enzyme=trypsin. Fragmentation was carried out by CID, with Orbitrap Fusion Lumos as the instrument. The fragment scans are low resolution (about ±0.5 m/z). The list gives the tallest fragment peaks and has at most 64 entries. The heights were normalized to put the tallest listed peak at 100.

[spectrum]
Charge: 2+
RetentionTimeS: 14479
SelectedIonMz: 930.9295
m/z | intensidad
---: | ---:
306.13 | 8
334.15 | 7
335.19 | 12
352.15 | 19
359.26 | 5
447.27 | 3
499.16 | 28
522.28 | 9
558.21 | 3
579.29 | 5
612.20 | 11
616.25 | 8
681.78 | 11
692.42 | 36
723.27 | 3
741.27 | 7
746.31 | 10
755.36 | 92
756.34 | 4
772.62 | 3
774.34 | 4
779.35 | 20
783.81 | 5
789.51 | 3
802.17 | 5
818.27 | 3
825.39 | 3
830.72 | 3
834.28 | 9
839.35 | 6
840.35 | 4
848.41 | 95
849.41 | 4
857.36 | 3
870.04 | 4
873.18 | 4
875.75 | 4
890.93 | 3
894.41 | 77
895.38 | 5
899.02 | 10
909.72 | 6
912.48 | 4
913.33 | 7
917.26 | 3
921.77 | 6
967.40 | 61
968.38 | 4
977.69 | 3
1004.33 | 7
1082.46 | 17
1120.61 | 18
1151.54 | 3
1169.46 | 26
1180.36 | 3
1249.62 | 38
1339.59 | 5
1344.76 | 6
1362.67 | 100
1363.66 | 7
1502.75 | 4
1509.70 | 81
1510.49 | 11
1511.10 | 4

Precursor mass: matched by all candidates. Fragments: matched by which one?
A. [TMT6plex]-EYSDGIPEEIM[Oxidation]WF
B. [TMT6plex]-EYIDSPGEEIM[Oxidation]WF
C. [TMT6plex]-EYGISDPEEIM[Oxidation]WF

Pick C, [TMT6plex]-EYGISDPEEIM[Oxidation]WF. Matching b and y ions: 15 for A, 13 for B and 20 for C.

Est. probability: 99%
Interpreted peaks: 1362.67 b(10); 1509.70 b(11); 894.41 b(6); 967.40 y(7); 1249.62 b(9); 692.42 b(4); 499.16 y(3); 1169.46 y(9); 779.35 b(5); 352.15 y(2); 1120.61 b(8); 1082.46 y(8); 335.19 y(2)-17; 612.20 y(4); 522.28 b(2); 741.27 y(5); 334.15 y(2)-18; 1363.66 b(10)+i; 1344.76 b(10)-18; 895.38 b(6)+i; 359.26 b(1); 579.29 b(3); 1339.59 y(11); 968.38 y(7)+i; 1502.75 y(12); 1151.54 y(9)-18; 723.27 y(5)-18